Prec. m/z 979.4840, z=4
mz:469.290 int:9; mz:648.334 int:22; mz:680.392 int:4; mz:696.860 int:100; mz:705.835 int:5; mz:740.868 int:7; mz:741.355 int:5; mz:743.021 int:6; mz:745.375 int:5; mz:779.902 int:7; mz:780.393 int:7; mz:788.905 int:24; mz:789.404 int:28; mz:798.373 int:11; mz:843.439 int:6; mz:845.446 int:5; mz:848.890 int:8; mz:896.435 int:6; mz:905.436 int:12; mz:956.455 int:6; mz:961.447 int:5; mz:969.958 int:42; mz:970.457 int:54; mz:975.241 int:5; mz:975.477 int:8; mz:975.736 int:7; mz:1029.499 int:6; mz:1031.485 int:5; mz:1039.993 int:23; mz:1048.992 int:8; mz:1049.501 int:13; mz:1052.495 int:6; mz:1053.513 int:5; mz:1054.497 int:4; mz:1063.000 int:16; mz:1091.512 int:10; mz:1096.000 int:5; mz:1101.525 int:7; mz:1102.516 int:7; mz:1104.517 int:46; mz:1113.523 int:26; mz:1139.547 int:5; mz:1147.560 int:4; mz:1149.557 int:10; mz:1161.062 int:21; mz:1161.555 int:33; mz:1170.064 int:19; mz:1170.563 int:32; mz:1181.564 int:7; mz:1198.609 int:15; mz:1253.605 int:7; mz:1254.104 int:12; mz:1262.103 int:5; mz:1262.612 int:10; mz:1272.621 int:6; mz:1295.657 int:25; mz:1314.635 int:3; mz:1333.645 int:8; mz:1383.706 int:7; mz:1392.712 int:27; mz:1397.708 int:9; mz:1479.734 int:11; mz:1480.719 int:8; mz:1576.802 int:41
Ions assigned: 1198.609 (y10) | 1295.657 (y11 +P) | 648.334 (y11^2) | 1392.712 (y12 +P) | 696.860 (y12^2) | 1479.734 (y13 +S) | 1576.802 (y14 +P) | 788.905 (y14^2) | 845.446 (y15^2 +L) | 1053.513 (y18^2 +EWT) | 1149.557 (y29^3) | 469.290 (b4) | 680.392 (b6 +PN) | 843.439 (b7 +Y) | 1272.621 (b10 +WNE) | 1480.719 (b12 +HA) | 740.868 (b12^2) | 798.373 (b13^2 +D) | 848.890 (b14^2 +T) | 905.436 (b15^2 +L) | 969.958 (b16^2 +E) | 1063.000 (b17^2 +W) | 1113.523 (b18^2 +T) | 1170.064 (b19^2 +L) | 1262.103 (b21^2 +PS) | 1181.564 (y10-17) | 779.902 (y14-18^2) | 896.435 (b15-18^2) | 961.447 (b16-17^2) | 1054.497 (b17-17^2) | 1104.517 (b18-18^2) | 1161.062 (b19-18^2) | 1161.555 (b19-17^2) | 975.241 (prec-17^4) | 789.404 (y14^2 isotope) | 970.457 (b16^2 isotope) | 1170.563 (b19^2 isotope) | 1262.612 (b21^2 isotope)
Proposed sequence: RVNVPNYWNEHADTLEWTLPSPPPEHTFETLPK
Estimated confidence: secure, 99%
Runners-up: none close
PTMs: none | Chemical formula: C180H260N46O53 | Calculated mass: 3913.9064 Da | Precursor error: +0.1 ppm | Matched intensity: 79% | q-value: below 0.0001 | Species: Paracoccus denitrificans | Precursor neutral mass: 3913.907 Da

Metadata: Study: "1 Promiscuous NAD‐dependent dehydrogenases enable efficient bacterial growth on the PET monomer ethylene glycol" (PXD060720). Taxon: Paracoccus denitrificans SD1. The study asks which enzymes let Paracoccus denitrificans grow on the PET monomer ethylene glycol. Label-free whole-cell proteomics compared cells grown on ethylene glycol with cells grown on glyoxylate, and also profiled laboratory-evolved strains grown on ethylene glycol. Experimental condition: material: cells. The digest was prepared with trypsin. Acquisition details: instrument Orbitrap Exploris 480, fragmentation HCD.